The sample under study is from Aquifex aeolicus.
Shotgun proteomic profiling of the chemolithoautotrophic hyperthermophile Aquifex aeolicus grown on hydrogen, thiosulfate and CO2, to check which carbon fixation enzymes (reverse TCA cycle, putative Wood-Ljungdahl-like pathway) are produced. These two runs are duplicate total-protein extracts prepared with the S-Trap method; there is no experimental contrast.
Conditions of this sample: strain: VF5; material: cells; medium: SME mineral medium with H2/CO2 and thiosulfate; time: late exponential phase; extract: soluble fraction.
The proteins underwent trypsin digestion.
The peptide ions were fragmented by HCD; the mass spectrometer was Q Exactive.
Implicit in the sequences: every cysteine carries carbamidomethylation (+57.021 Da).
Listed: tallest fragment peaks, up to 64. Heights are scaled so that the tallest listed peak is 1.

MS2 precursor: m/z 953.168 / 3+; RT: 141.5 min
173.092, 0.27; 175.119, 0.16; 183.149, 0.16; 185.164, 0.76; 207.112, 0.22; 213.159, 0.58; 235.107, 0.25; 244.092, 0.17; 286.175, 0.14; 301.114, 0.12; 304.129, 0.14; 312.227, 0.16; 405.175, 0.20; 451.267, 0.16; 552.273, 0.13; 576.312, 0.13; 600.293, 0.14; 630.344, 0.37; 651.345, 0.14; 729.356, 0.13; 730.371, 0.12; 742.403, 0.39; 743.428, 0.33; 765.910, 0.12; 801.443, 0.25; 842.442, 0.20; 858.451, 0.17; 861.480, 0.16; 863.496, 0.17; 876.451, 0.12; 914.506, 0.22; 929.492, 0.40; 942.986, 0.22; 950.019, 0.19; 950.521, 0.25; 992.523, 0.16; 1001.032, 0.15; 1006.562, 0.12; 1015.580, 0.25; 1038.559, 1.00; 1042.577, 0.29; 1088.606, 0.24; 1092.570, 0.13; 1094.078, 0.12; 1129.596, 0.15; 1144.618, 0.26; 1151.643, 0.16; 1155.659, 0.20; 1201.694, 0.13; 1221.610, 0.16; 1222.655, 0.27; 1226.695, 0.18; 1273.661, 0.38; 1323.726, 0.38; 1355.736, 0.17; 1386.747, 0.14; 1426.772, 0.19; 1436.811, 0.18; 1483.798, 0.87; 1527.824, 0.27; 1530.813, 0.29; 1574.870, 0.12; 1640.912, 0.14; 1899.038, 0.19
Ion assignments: 630.34 y5, 743.43 y6, 858.45 y7, 929.49 y8, 1042.58 y9, 1155.66 y10, 1226.70 y11, 1355.74 y12, 1426.77 y13, 1527.82 y14, 1640.91 y15, 1001.03 y19 2+, 1094.08 y21 2+, 1129.60 y22 2+, 173.09 b2, 286.18 b3, 600.29 b6, 992.52 y19-NH3 2+
Sequences that fit:
1. TAIENAASVAGTMLTAEALIADLPEEKK (confidence 99%)
Modified residues: none | Calculated mass: 2856.4790 Da | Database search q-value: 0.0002 | From protein: Chaperonin GroEL (groEL, O67943) | Protein's organism: Aquifex aeolicus | Order not shown by the fragments: T1-A2, E4-A6, S8-V9, A10-M13, P24-K28